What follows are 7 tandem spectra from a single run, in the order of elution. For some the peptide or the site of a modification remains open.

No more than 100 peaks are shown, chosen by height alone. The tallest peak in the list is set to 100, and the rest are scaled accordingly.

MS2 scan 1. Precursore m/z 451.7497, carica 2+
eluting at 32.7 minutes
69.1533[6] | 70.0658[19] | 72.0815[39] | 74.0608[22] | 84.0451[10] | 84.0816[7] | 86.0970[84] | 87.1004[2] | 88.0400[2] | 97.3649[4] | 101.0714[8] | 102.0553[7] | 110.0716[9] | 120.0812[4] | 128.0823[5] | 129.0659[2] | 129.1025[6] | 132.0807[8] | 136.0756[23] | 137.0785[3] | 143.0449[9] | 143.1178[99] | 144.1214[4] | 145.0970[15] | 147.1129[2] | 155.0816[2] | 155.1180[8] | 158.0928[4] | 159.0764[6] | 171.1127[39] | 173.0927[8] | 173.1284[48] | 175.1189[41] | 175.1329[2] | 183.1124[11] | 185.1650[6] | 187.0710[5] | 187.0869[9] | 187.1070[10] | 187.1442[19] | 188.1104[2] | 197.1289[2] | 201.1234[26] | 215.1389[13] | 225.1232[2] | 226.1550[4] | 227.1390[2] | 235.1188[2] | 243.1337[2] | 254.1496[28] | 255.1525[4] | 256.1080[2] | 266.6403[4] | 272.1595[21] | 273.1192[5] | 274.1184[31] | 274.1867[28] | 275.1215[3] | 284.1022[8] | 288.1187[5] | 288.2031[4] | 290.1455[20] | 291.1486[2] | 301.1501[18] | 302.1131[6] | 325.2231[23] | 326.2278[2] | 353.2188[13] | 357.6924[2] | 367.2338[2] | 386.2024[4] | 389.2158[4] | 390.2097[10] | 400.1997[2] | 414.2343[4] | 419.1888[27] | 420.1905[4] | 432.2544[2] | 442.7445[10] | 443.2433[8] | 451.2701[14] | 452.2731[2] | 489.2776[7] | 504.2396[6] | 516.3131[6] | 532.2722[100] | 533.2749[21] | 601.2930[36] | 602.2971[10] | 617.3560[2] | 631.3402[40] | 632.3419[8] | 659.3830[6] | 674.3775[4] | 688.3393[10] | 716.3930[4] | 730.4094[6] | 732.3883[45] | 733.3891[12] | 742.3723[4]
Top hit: GLTVIEDR
Certainty: 95%
Share of listed intensity explained: 65%
Bond coverage: 6 of 7
Measured neutral mass: 901.485 Da
Residues the ladder does not order: G1-L2
Fragment ions:
immonium V: 72.0815
immonium T: 74.0608
immonium E-H2O: 84.0451
immonium L/I: 86.0970
immonium L/I isotope: 87.1004
immonium D: 88.0400
immonium E: 102.0553
a2: 143.1178
a2 isotope: 144.1214
y1-NH3: 158.0928
b2: 171.1127
internal TV-CO: 173.1284
y1: 175.1189
internal TV-H2O: 183.1124
internal LT-CO: 187.1442
internal LT-H2O: 197.1289
internal TV: 201.1234
internal LT: 215.1389
internal IE-H2O: 225.1232
internal IE: 243.1337
b3-H2O: 254.1496
b3-H2O isotope: 255.1525
y4++: 266.6403
b3: 272.1595
y2-NH3: 273.1192
y2: 290.1455
y2 isotope: 291.1486
b4-H2O: 353.2188
y6-H2O++: 357.6924
y7-H2O++: 414.2343
y3: 419.1888
y3 isotope: 420.1905
parent-H2O++: 442.7445
parent-H2O++ isotope: 443.2433
y4: 532.2722
y4 isotope: 533.2749
y5: 631.3402
y5 isotope: 632.3419
y6: 732.3883
y6 isotope: 733.3891

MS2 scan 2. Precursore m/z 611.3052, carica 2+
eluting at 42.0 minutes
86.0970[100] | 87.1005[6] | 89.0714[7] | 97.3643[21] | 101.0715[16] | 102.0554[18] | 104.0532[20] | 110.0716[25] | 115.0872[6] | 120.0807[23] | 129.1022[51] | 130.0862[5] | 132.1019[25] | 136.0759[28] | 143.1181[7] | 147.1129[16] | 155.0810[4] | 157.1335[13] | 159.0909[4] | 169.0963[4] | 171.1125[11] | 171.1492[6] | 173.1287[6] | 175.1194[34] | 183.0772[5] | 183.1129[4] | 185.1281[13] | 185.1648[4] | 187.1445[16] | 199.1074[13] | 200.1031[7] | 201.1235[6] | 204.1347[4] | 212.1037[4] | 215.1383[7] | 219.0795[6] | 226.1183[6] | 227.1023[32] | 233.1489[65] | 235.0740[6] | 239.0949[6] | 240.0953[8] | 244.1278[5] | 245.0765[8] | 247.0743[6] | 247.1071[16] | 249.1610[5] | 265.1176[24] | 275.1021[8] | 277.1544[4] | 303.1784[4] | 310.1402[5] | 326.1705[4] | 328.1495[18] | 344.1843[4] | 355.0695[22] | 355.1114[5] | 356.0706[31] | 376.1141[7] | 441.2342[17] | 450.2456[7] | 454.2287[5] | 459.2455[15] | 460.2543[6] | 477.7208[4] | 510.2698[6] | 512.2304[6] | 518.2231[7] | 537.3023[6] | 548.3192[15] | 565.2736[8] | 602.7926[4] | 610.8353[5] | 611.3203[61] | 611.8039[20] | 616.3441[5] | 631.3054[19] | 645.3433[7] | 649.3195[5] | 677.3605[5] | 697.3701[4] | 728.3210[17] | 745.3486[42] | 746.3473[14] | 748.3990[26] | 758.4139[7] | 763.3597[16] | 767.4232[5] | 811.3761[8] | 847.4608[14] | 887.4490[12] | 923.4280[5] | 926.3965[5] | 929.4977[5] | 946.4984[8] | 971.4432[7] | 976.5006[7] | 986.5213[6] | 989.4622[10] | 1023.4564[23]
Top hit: EYDKINPETI
Certainty: 80%
Measured neutral mass: 1220.596 Da
Fragment ions:
immonium L/I: 86.0970
immonium L/I isotope: 87.1005
a1: 102.0554
y1: 132.1019
immonium Y: 136.0759
y2-H2O: 215.1383
y2: 233.1489
a2: 265.1176
b2-H2O: 275.1021
internal PET-H2O: 310.1402
internal PET: 328.1495
y3-H2O: 344.1843
y4-H2O: 441.2342
internal INPE: 454.2287
y4: 459.2455
b4-H2O: 518.2231
parent-NH3++: 602.7926
b5-H2O: 631.3054
b5: 649.3195
b6-H2O: 745.3486
b6-H2O isotope: 746.3473
b6: 763.3597
y8: 929.4977
b8-H2O: 971.4432
b8: 989.4622

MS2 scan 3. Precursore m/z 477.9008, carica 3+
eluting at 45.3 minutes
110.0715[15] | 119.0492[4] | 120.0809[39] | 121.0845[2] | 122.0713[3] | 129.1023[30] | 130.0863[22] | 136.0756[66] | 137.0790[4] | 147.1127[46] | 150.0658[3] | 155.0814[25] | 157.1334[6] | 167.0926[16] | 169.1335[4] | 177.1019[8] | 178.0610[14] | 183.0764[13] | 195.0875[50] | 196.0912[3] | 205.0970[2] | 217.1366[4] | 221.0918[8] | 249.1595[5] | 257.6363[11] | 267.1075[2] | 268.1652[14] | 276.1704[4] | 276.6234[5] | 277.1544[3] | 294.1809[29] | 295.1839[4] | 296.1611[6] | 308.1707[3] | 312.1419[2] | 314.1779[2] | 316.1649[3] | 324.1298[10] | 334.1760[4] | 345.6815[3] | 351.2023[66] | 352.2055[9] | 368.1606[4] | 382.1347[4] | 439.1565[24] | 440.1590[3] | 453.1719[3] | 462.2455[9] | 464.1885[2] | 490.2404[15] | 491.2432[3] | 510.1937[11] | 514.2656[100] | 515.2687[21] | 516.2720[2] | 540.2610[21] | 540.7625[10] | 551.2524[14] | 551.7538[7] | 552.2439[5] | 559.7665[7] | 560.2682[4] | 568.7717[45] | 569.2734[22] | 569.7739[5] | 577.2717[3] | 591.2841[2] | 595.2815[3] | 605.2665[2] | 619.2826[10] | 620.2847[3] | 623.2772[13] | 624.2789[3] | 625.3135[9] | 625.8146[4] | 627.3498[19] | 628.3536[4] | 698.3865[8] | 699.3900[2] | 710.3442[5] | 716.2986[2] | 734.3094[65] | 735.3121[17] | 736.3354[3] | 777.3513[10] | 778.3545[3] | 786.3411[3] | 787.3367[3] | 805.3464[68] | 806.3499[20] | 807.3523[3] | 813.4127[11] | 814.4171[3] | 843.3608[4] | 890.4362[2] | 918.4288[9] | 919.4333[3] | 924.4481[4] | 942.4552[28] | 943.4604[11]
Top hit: none found
Measured neutral mass: 1430.681 Da

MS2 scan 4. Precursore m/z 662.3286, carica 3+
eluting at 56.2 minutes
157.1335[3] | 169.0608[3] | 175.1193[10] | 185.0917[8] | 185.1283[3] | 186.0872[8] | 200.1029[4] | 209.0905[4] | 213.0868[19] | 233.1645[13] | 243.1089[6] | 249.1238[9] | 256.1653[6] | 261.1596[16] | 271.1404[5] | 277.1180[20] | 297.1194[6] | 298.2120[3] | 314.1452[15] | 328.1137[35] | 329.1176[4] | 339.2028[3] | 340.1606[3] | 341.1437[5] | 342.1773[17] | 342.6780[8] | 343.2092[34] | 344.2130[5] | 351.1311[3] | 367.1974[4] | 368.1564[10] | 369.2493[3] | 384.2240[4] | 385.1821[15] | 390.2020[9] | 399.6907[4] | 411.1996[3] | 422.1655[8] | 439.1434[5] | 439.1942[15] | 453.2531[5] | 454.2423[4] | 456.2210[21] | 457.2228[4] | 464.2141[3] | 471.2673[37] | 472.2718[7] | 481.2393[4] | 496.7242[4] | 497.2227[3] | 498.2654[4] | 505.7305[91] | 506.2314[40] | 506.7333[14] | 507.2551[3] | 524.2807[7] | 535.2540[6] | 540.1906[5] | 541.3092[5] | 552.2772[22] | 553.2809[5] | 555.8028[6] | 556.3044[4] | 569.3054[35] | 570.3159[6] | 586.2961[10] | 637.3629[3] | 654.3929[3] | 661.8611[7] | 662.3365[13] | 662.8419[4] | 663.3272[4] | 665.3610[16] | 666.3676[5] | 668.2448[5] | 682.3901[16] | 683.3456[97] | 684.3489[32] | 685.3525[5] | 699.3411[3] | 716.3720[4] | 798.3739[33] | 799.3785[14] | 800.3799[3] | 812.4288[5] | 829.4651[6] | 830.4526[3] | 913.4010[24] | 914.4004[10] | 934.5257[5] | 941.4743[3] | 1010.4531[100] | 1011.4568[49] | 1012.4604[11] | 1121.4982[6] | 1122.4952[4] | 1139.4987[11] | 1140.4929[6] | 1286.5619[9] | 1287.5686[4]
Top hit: unknown
Measured neutral mass: 1983.964 Da

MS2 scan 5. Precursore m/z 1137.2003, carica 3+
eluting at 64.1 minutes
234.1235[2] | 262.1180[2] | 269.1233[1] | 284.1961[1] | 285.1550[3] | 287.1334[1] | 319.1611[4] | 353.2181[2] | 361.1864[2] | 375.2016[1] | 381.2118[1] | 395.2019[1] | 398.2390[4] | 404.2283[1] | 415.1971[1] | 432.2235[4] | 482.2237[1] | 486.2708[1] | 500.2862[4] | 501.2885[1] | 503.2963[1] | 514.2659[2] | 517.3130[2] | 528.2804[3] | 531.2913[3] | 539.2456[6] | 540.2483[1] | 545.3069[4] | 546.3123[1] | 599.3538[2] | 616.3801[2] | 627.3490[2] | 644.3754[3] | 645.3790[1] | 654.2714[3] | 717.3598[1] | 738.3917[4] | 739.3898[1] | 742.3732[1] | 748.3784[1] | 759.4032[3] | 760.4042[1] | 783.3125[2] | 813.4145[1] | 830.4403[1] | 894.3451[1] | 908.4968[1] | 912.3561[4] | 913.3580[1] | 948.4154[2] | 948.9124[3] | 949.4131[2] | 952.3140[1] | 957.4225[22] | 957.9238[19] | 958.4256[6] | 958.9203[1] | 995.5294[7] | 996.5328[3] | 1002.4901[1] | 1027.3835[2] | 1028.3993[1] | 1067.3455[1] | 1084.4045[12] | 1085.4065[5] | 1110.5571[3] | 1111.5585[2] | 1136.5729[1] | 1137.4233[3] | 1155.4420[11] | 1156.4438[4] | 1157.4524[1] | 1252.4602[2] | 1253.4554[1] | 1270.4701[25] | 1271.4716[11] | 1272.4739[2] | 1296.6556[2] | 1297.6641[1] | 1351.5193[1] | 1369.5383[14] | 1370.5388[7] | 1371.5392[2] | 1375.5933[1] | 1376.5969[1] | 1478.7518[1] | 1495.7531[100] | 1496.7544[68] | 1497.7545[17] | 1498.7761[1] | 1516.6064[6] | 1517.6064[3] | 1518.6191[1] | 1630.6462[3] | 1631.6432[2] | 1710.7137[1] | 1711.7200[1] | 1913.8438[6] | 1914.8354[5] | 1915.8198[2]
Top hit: no confident match
Measured neutral mass: 3408.579 Da

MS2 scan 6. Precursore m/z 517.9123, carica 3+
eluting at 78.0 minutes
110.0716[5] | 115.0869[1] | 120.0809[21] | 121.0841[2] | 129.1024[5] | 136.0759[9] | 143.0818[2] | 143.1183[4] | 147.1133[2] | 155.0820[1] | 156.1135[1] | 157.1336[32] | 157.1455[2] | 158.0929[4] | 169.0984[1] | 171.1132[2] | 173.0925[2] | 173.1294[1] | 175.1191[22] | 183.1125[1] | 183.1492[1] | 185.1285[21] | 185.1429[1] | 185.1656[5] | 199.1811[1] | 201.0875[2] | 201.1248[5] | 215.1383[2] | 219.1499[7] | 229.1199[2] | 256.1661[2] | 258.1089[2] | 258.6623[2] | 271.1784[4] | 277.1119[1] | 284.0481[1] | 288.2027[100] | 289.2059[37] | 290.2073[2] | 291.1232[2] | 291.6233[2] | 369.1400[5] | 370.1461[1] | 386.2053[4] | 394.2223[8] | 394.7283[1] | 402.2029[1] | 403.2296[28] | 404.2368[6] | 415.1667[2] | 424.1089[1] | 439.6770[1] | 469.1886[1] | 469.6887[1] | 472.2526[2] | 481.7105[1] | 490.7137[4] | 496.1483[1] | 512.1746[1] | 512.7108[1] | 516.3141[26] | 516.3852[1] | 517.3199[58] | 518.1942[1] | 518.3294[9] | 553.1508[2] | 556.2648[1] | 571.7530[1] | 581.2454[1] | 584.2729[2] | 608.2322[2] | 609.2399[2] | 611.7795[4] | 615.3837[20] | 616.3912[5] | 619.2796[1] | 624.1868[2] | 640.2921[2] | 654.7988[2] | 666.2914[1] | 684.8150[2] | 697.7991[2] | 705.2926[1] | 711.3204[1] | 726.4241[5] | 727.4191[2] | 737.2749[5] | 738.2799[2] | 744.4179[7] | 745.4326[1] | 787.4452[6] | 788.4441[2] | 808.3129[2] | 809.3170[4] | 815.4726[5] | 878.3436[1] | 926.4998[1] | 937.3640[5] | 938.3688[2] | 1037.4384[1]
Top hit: no peptide assigned
Measured neutral mass: 1550.715 Da

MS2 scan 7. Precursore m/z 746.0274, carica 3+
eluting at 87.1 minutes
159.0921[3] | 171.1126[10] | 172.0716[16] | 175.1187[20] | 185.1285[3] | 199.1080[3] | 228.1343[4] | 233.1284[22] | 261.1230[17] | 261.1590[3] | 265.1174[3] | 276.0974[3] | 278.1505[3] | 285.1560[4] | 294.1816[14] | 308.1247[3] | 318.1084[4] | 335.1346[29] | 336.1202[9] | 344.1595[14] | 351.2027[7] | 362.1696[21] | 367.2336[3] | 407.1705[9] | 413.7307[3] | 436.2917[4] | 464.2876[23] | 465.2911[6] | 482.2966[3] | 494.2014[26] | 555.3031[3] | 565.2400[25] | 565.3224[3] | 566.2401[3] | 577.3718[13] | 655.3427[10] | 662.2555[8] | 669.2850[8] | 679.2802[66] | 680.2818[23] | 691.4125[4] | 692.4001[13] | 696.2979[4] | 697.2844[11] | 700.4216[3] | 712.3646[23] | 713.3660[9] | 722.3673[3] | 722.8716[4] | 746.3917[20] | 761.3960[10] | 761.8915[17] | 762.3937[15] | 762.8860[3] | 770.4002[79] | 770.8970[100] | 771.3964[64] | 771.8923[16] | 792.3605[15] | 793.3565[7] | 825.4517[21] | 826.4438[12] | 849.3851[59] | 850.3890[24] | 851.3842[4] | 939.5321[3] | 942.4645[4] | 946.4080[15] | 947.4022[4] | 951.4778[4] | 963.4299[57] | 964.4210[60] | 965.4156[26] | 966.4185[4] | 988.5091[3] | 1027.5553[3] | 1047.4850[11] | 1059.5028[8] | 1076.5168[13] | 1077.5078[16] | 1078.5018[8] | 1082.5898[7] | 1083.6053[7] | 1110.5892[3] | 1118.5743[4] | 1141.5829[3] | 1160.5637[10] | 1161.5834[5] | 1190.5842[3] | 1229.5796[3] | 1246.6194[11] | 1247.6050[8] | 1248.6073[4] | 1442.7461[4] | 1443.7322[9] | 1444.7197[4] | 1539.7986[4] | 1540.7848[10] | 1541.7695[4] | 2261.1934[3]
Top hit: no confident match
Measured neutral mass: 2235.060 Da

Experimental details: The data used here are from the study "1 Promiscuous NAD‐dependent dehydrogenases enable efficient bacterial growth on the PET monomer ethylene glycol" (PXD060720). Sampled organism(s): Paracoccus denitrificans SD1. Enzyme used for proteolysis: trypsin. Fragmentation was carried out by HCD, with Orbitrap Exploris 480 as the instrument.